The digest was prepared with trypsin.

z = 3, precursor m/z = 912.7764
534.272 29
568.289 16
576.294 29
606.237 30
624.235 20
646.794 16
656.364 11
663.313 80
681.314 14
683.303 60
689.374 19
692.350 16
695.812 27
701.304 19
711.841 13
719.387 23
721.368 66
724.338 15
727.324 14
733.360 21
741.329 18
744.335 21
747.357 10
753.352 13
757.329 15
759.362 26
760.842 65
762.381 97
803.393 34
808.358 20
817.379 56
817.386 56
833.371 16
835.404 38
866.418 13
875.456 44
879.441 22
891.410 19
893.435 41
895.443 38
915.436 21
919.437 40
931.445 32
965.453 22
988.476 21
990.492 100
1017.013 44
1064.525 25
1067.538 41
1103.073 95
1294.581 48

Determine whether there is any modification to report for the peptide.
No modifications to list.

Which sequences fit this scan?
VFMNKVDMVDDPELLDLVEMEVR - 0.99

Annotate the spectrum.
[(534.272, "y4"), (663.313, "y5"), (719.387, "b6"), (760.842, "b13++"), (762.381, "y6"), (817.386, "b14++"), (875.456, "y7"), (931.445, "b16++"), (965.453, "b8"), (990.492, "y8"), (1064.525, "b9"), (1294.581, "b11")]